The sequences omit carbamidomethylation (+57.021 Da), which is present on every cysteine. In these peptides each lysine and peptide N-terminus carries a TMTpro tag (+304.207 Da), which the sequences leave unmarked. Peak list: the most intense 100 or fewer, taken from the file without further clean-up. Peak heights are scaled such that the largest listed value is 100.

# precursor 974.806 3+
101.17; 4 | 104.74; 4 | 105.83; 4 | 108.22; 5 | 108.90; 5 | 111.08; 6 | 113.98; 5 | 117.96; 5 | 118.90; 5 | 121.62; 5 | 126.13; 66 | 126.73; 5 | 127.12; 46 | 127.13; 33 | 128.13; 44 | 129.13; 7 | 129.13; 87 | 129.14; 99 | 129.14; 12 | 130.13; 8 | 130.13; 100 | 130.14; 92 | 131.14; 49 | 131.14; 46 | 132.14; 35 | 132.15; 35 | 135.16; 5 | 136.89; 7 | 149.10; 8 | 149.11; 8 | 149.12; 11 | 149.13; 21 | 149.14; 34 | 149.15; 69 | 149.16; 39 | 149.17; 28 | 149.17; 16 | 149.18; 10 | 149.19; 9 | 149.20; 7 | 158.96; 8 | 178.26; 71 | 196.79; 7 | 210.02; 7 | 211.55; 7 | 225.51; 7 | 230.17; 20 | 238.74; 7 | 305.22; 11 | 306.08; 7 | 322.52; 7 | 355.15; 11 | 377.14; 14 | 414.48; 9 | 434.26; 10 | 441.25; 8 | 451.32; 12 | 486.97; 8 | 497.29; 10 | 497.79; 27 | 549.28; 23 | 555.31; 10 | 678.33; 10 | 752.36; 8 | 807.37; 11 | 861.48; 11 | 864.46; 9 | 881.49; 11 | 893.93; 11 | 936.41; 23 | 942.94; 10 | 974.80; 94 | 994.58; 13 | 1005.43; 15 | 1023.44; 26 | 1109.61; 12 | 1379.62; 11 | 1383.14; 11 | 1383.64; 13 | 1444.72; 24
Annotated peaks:
ion	m/z
y1 +K	451.32
y5	881.49
y5++	441.25
y6 +I	994.58
y6++	497.79
y7 +D	1109.61
y7++	555.31
y10 +GYD	1444.72
y13++ +NEV	893.93
b1 +E	434.26
b2 +D	549.28
b3 +E	678.33
b4 +E	807.37
b5 +E	936.41
b6 +S	1023.44
b9 +LNE	1379.62
y5-NH3	864.46
b6-H2O	1005.43
parent+++	974.80
cleaved tag	305.22
tag reporter	126.13
tag reporter	127.12
tag reporter	127.13
tag reporter	128.13
tag reporter	129.13
tag reporter	129.13
tag reporter	129.14
tag reporter	129.14
tag reporter	130.13
tag reporter	130.13
tag reporter	130.14
tag reporter	131.14
tag reporter	131.14
tag reporter	132.14
tag reporter	132.15
tag reporter	135.16
Leading candidate: EDEEESLNEVGYDDIGGCRK
ID confidence: near certain, 99%
Modified residues: only the fixed ones
Calculated mass: 2921.3846 Da
Matched intensity: 66%
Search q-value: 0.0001
Protein: Transitional endoplasmic reticulum ATPase (Vcp, Q01853)
Organism: Mus musculus

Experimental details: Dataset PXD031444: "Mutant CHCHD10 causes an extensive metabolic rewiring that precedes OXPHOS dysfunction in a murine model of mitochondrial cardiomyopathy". Origin (species): Mus musculus. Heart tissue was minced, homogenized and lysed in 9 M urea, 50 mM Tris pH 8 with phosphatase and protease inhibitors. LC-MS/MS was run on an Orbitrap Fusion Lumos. Recorded for this sample: material: heart. Protease: trypsin. How were the spectra acquired? On Orbitrap Fusion Lumos, using HCD.